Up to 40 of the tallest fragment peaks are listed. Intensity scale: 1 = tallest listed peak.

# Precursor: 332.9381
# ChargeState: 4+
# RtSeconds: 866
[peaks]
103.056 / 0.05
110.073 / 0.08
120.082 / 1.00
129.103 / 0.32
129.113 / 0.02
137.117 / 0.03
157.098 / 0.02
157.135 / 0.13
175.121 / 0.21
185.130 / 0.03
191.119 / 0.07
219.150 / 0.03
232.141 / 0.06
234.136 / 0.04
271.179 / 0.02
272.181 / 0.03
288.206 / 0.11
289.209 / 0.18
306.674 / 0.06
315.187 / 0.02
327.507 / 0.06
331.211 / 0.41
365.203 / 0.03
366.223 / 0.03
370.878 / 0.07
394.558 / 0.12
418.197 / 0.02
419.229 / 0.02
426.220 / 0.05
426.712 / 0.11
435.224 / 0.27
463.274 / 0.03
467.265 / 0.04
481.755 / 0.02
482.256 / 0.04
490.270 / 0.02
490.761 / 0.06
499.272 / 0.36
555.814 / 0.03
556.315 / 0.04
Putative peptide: FALKQEGHSRR, probability 0.99
Modifications: none | Monoisotopic mass: 1327.7109 Da | Intensity explained: 61% | Cleavages seen: 6 of 10 | From protein: Myotubularin (MTM1, Q13496) | Residues: 121-131 | Precursor neutral mass: 1327.723 Da
Peak identities:
110.073	imm(H)
120.082	imm(F)
157.135	internal AL-CO
175.121	y1
185.130	internal AL
191.119	a2
306.674	y5 2+
370.878	y9 3+
394.558	y10 3+
426.220	y7-H2O 2+
426.712	y7-NH3 2+
435.224	y7 2+
490.270	y8-H2O 2+
499.272	y8 2+
555.814	y9 2+
556.315	y9 2+ iso1

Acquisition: Taxon: Homo sapiens. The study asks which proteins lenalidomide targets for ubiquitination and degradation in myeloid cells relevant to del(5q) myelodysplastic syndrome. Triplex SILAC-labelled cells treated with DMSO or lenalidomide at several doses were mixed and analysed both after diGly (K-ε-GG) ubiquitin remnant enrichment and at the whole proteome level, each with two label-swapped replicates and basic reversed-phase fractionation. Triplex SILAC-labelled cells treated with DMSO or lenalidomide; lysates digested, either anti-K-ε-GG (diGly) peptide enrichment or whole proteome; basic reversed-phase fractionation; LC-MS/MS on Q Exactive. Sample conditions: extract: whole proteome; method: triplex SILAC (light/medium/heavy), basic reversed-phase fractionation, Q Exactive; silac mix: light lenalidomide 1 uM, medium lenalidomide 10 uM, heavy DMSO; fraction: 01. Digested with trypsin. For these spectra the fragmentation method was HCD.